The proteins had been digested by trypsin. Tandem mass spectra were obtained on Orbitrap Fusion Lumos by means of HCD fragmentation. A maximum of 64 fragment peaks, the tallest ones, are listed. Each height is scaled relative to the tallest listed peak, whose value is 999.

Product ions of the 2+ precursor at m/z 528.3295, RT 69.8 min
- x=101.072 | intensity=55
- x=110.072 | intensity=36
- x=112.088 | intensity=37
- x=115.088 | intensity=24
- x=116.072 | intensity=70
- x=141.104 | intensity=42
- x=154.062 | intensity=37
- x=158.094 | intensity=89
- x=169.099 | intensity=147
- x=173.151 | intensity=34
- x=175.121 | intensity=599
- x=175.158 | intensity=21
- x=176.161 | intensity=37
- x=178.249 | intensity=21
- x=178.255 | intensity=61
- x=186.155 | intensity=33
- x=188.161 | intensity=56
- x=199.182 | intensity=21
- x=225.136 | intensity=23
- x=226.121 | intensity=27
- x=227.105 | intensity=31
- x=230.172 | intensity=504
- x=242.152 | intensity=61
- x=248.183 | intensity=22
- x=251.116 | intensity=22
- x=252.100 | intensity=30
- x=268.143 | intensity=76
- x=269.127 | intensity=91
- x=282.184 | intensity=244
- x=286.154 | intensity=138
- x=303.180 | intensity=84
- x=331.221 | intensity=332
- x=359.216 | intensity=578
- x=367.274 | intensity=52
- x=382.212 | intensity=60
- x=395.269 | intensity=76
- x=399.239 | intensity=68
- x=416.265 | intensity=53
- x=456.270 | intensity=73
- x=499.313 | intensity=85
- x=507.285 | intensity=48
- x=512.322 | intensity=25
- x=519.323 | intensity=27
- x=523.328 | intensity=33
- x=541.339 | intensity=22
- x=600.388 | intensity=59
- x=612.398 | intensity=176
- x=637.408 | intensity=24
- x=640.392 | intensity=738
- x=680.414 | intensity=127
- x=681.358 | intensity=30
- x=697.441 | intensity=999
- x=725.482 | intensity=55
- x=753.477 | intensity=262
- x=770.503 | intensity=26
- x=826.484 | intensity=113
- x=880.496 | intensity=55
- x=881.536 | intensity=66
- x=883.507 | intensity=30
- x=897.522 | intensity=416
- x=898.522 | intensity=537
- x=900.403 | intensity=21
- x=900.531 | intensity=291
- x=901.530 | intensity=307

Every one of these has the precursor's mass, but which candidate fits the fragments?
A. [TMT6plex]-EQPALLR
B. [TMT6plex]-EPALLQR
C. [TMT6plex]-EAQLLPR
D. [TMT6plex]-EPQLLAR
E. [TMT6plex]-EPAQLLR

[TMT6plex]-EPALLQR, listed as B. The b and y ions that match come to 4 for A, 10 for B, 4 for C, 6 for D and 6 for E.

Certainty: strong, 95%
Labelled peaks: 175.121 (y1); 303.180 (y2); 416.265 (y3); 600.388 (y5); 697.441 (y6); 359.216 (b1); 456.270 (b2); 640.392 (b4); 753.477 (b5); 881.536 (b6); 158.094 (y1-NH3); 286.154 (y2-NH3); 399.239 (y3-NH3); 512.322 (y4-NH3); 680.414 (y6-NH3); 331.221 (a1); 499.313 (a3); 612.398 (a4); 725.482 (a5); 519.323 (p-H2O 2+); 141.104 (PA-CO internal); 169.099 (PA internal); 242.152 (LQ internal); 282.184 (PAL internal); 395.269 (PALL internal); 523.328 (PALLQ internal); 101.072 (Q immonium); 112.088 (R-NH3 immonium); 230.172 (whole tag)